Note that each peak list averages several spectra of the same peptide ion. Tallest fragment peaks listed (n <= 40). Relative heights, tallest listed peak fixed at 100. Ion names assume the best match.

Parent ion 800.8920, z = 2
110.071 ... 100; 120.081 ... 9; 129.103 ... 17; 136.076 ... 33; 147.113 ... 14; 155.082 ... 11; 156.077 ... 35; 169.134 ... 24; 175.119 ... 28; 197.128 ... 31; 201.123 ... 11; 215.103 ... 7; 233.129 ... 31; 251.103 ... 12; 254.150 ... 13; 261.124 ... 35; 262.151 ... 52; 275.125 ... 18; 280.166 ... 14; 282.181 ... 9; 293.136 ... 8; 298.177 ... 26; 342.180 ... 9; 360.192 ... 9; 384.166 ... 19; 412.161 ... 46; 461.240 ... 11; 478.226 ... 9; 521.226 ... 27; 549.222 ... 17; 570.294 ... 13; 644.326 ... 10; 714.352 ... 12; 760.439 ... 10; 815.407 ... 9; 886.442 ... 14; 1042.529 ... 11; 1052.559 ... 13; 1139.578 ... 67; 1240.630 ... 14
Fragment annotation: 110.071 [immonium H] | 136.076 [immonium Y] | 156.077 [y(1)] | 275.125 [y(2)-H2O] | 282.181 [int. PLA] | 293.136 [y(2)] | 384.166 [a(3)] | 412.161 [b(3)] | 521.226 [a(4)] | 549.222 [b(4)] | 714.352 [b(12)-H2O++] | 1052.559 [y(9)]
Best hit: Q(-17.03)YHHPLAIHLDHH
Assignment confidence: 90%
Lower-ranked matches: nothing close
Mods: cyclisation to pyroglutamate on Q1; Formula: C74H101N23O18; Monoisotopic mass: 1599.7695 Da; Matched intensity: 39%; Bonds covered: 4 of 12; Protein match: D-tagatose-1,6-bisphosphate aldolase subunit GatY (gatY, P0C8J6); Position in protein: 72-84

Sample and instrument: Sample species: Escherichia coli. For these spectra the fragmentation method was HCD.